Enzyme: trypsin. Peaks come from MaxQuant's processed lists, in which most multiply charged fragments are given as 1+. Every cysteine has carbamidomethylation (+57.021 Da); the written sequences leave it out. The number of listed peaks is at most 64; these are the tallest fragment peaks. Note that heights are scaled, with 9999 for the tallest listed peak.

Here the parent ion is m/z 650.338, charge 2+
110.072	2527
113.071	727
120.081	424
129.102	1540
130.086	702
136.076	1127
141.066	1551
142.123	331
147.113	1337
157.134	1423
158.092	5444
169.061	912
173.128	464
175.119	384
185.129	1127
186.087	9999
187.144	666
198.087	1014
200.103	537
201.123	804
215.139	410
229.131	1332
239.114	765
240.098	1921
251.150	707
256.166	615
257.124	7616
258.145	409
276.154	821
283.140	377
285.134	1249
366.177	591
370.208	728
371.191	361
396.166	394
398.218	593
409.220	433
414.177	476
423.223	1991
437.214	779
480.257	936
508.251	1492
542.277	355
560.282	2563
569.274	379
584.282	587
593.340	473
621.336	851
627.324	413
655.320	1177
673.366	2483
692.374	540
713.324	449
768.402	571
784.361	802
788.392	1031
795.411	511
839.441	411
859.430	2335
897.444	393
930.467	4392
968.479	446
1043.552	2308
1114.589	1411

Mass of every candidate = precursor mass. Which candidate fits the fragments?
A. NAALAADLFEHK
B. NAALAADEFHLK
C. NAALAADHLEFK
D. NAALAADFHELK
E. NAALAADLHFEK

E, NAALAADLHFEK. b and y ions that find a matching peak: 11 for A, 10 for B, 11 for C, 10 for D and 13 for E.

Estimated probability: 99%
Matched peaks:
y1 147.113
y2 276.154
y3 423.223
y4 560.282
y5 673.366
y6 788.392
y7 859.430
y8 930.467
y9 1043.552
y10 1114.589
b2 186.087
b3 257.124
b4 370.208
y1-H2O 129.102
y1-NH3 130.086
y2-H2O 258.145
y4-H2O 542.277
b2-NH3 169.061
b3-H2O 239.114
b3-NH3 240.098
a2 158.092
a3 229.131
int. AL-CO 157.134
int. AL 185.129
int. LH 251.150
int. AAL 256.166
int. HF 285.134
int. DLH 366.177
int. LAAD 371.191
int. HFE-H2O 396.166
int. LHF 398.218
int. HFE 414.177
int. ADLH 437.214
immonium H 110.072
immonium F 120.081